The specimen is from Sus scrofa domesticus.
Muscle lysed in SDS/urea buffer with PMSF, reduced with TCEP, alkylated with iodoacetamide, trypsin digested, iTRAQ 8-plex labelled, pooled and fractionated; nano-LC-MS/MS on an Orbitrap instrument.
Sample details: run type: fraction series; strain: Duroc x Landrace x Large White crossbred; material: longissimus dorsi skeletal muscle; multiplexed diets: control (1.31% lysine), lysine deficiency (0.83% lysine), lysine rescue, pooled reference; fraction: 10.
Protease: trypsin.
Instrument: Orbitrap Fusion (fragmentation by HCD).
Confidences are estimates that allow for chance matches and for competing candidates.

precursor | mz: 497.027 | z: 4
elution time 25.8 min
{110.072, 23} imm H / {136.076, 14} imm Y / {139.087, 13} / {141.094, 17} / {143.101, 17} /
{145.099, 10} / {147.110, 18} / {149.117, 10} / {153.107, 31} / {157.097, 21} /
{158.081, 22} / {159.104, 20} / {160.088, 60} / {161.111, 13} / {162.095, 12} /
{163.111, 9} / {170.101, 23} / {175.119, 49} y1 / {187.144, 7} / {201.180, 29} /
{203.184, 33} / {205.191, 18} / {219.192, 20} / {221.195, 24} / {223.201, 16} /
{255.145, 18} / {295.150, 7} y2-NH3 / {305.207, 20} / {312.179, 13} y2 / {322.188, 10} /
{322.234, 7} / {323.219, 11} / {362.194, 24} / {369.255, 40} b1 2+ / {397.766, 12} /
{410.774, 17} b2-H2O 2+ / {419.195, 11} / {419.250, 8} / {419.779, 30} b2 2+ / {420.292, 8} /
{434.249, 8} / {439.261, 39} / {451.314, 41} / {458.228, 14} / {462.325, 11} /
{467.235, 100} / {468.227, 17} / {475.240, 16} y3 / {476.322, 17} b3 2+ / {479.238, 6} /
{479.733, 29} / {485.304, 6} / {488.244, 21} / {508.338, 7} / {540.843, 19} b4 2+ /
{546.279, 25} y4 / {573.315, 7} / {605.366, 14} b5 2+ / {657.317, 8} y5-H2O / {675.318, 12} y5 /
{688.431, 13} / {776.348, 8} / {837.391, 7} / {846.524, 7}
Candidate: (itraq8)-K(itraq8)TLEETEAYHR
Confidence: 0.99
Other candidates: -
Modifications: an iTRAQ 8-plex tag on the N-terminus and an iTRAQ 8-plex tag on K1; Elemental formula: C73[13C]14H141N23[15N]2O27; Bonds covered: 10 of 10; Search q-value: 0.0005